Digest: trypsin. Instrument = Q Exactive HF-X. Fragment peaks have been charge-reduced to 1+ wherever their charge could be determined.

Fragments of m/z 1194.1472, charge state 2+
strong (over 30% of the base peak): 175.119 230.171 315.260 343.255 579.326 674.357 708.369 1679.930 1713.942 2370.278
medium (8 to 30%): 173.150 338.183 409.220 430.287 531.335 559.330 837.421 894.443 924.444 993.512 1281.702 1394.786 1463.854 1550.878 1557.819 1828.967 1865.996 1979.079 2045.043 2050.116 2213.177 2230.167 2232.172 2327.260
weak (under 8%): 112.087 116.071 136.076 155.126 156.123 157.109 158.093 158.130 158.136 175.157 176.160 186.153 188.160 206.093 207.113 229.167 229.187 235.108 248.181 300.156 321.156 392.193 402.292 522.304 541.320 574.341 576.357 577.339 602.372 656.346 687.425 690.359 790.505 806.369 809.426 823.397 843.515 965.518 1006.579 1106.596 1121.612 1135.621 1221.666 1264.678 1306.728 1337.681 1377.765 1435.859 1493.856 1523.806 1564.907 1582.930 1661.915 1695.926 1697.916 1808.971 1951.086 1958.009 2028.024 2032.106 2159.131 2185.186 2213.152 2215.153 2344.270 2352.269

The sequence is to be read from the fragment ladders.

Charge 2+ and m/z 1194.1472 put the neutral mass of the precursor at 2386.280 Da.

Take water plus a proton (19.018) as the start and read the y series from the C-terminus:
y1 175.119: +156.101 = R
y2 338.183: +163.064 = Y
y3 409.220: +71.037 = A
y4 522.304: +113.084 = L/I
y5 579.326: +57.022 = G
y6 708.369: +129.043 = E
y7 823.397: +115.028 = D
y8 924.444: +101.047 = T
y9 1281.702: +357.258 = K(+229.16)
y10 1394.786: +113.084 = L/I
y11 1493.856: +99.070 = V
y12 1550.878: +57.022 = G
y13 1713.942: +163.064 = Y
y14 1828.967: +115.025 = D
y15 1958.009: +129.042 = E
y16 2045.043: +87.034 = S
Delta mass, final y ion to intact peptide (MH+): 342.24 = L/I with the terminal +229.16

Stepping through the b ions from the N-terminus, beginning from a proton (1.007):
b1 343.255: +342.248 = L/I with the terminal +229.16
b2 430.287: +87.032 = S
b3 559.330: +129.043 = E
b4 674.357: +115.027 = D
b5 837.421: +163.064 = Y
b6 894.443: +57.022 = G
b7 993.512: +99.069 = V
b8 1106.596: +113.084 = L/I
b9 1463.854: +357.258 = K(+229.16)
b10 1564.907: +101.053 = T
b11 1679.930: +115.023 = D
b12 1808.971: +129.041 = E
b13 1865.996: +57.025 = G
b14 1979.079: +113.083 = L/I
b15 2050.116: +71.037 = A
b16 2213.177: +163.061 = Y
The whole peptide (MH+ - H2O) lies 156.10 above the last b ion, matching R

Record: peptide [+229.1629]-LSEDYGVLK[+229.1629]TDEGIAYR, matched; mass 2386.279 Da, calculated. The ladders do not distinguish L from I.

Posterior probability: 99%
Ion assignments:
175.119  y1 +R
338.183  y2 +Y
409.220  y3 +A
522.304  y4 +I
579.326  y5 +G
708.369  y6 +E
823.397  y7 +D
924.444  y8 +T
1281.702  y9 +K[+229.1629]
1394.786  y10 +L
1493.856  y11 +V
1550.878  y12 +G
1713.942  y13 +Y
1828.967  y14 +D
1958.009  y15 +E
2045.043  y16 +S
343.255  b1 +[+229.1629]-L
430.287  b2 +S
559.330  b3 +E
674.357  b4 +D
837.421  b5 +Y
894.443  b6 +G
993.512  b7 +V
1106.596  b8 +L
1463.854  b9 +K[+229.1629]
1564.907  b10 +T
1679.930  b11 +D
1808.971  b12 +E
1865.996  b13 +G
1979.079  b14 +I
2050.116  b15 +A
2213.177  b16 +Y
157.109  y1-18
158.093  y1-17
321.156  y2-17
392.193  y3-17
690.359  y6-18
806.369  y7-17
1264.678  y9-17
1377.765  y10-17
1695.926  y13-18
2028.024  y16-17
541.320  b3-18
656.346  b4-18
1661.915  b11-18
2032.106  b15-18
315.260  a1
402.292  a2
531.335  a3
809.426  a5
965.518  a7
1435.859  a9
1951.086  a14
2185.186  a16
207.113  int(AY-28)
235.108  int(AY)
300.156  int(EGI)
574.341  int(K[+229.1629]TD)
687.425  int(LK[+229.1629]TD)
112.087  immonium R-17
136.076  immonium Y
230.171  whole tag